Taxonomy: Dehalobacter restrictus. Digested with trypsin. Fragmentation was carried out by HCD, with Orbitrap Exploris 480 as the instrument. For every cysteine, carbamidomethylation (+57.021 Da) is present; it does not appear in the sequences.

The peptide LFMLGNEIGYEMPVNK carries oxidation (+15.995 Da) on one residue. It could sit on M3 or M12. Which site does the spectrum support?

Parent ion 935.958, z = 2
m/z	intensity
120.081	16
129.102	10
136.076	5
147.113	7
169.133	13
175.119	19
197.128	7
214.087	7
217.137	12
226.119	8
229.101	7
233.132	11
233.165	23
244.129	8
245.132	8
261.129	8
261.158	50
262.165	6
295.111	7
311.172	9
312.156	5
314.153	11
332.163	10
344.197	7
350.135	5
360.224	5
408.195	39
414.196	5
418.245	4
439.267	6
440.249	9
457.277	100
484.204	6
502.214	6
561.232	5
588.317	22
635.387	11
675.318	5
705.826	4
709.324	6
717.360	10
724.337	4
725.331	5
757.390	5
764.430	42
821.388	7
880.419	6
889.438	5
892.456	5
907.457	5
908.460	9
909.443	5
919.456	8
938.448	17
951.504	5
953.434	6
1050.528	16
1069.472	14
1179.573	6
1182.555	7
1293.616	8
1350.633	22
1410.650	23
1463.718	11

M3 carries the modification: LFM[Oxidation]LGNEIGYEMPVNK. The modification must be on M3, not on M12, to fit b(3) at 408.195, y(5) at 588.317 and y(12) at 1350.633.

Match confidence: 99%
Matched peaks:
m/z 120.081: Imm-F
m/z 129.102: y(1)-H2O
m/z 136.076: Imm-Y
m/z 147.113: y(1)
m/z 169.133: int(PV-CO)
m/z 197.128: int(PV)
m/z 229.101: int(MP)
m/z 233.132: int(M[Oxidation]L-CO)
m/z 233.165: a(2)
m/z 244.129: y(2)-NH3
m/z 261.129: int(M[Oxidation]L)
m/z 261.158: b(2)
m/z 295.111: int(FM[Oxidation])
m/z 311.172: int(PVN)
m/z 344.197: b(3)-CH4SO
m/z 350.135: int(GYE)
m/z 360.224: y(3)
m/z 408.195: b(3)
m/z 414.196: int(LGNE)
m/z 439.267: y(4)-H2O
m/z 440.249: y(4)-NH3
m/z 457.277: y(4)
m/z 588.317: y(5)
m/z 675.318: b(6)-NH3
m/z 717.360: y(6)
m/z 757.390: b(7)-CH4SO
m/z 821.388: b(7)
m/z 880.419: y(7)
m/z 1050.528: y(9)
m/z 1179.573: y(10)
m/z 1293.616: y(11)
m/z 1350.633: y(12)
m/z 1463.718: y(13)
Apparently also in the isolation window: MLSMPMICTVGYEANR, 2+, precursor 936.93. Ions: y(1) 175.119, b(2) 245.132, b(3) 332.163, y(6) 709.324, y(8) 909.443, y(9) 1069.472, y(10) 1182.555, y(12) 1410.650